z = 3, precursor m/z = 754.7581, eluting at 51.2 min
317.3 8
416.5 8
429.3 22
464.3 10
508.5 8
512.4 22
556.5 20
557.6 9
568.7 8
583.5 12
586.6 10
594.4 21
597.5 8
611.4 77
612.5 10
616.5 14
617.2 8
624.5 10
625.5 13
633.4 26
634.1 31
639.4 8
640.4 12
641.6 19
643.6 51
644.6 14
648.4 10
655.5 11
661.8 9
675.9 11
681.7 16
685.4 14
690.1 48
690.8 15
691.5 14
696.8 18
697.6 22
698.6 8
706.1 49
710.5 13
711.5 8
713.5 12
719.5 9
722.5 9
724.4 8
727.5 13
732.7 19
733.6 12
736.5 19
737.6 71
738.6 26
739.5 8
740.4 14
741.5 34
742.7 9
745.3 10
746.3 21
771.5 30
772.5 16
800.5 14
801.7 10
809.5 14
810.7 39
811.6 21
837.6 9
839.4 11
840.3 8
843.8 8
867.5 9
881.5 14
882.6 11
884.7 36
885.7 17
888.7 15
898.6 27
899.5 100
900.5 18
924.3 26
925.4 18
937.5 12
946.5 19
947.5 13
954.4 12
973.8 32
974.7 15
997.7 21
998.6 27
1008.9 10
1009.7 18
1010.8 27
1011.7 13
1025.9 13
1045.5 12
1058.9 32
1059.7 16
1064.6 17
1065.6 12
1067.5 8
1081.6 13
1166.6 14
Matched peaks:
y3 +AVK	317.3
y4 +V	416.5
y6 +VA	586.6
y7 +G	643.6
y8 +Q	771.5
y9 +I	884.7
y10 +I	997.7
b5	464.3
b7 +YL	740.4
b13(2+)	633.4
b14(2+) +I	690.1
b16(2+) +IQ	810.7
b18(2+) +GV	888.7
b19(2+) +A	924.3
b20(2+) +V	973.8
b22(2+) +AV	1058.9
b15-H2O(2+)	737.6
y7 M+1	644.6
y8 M+1	772.5
y9 M+1	885.7
Best candidate: VVGAHYLGPNAGEIIQGVAVAVK
Confidence: almost certain, 99%
Runners-up: none
Precursor mass error: -0.3 ppm
Share of listed intensity explained: 28%
Observed mass: 2261.252 Da

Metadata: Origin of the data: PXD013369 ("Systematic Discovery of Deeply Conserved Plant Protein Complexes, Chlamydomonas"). Organism of origin: Chlamydomonas reinhardtii. Sample conditions: run type: fraction series; material: whole cells; fraction: 50. The digesting enzyme was trypsin. Frag. method: CID. The fragment scans are low resolution (about ±0.5 m/z).